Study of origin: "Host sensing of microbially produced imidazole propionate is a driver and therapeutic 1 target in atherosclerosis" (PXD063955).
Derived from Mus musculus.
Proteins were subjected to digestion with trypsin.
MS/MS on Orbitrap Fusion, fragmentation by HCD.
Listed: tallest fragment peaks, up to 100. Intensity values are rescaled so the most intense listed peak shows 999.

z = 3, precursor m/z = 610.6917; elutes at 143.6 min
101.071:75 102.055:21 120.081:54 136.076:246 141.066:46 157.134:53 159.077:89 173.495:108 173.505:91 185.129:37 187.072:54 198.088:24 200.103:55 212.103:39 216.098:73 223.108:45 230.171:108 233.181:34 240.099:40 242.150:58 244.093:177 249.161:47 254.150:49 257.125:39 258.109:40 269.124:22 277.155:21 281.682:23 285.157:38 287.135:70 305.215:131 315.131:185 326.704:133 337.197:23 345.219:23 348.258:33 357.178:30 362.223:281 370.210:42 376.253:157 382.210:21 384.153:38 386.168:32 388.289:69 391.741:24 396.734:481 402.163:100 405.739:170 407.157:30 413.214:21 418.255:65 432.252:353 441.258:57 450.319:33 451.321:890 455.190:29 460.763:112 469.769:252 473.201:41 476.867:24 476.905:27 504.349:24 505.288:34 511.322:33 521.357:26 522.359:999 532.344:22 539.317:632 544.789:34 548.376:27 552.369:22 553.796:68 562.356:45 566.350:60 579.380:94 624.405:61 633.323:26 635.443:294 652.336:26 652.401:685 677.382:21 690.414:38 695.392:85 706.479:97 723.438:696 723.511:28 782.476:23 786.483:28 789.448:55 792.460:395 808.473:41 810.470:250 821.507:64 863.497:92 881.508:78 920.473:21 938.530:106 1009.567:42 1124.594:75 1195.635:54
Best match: (+304.21)-AYIASAGADALAK(+304.21) 0.99
Modified residues: a TMTpro tag on the N-terminus and a TMTpro tag on K13 | Molecular formula: C70[13C]14H138N16[15N]4O24 | Calculated mass: 1829.0544 Da | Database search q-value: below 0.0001 | Protein's organism: Mus musculus | Neutral mass: 1829.053 Da
Peak annotations:
ion	m/z
y1	451.321
y2	522.359
y3	635.443
y4	706.479
y5	821.507
b1	376.253
b2	539.317
b3	652.401
b4	723.438
b5	810.470
b6	881.508
b7	938.530
b8	1009.567
b9	1124.594
b10	1195.635
y2-H2O	504.349
b5-H2O	792.460
b6-H2O	863.497
a1	348.258
a2	511.322
a3	624.405
a5	782.476
int AS-H2O	141.066
int IA-CO	157.134
int AS	159.077
int IA	185.129
int AD	187.072
int SAG-H2O	198.088
int AGA	200.103
int SAG	216.098
int GAD	244.093
int YI-CO	249.161
int ADA	258.109
int YI	277.155
int ASAG	287.135
int AGAD	315.131
immonium Y	136.076
cleaved tag	305.215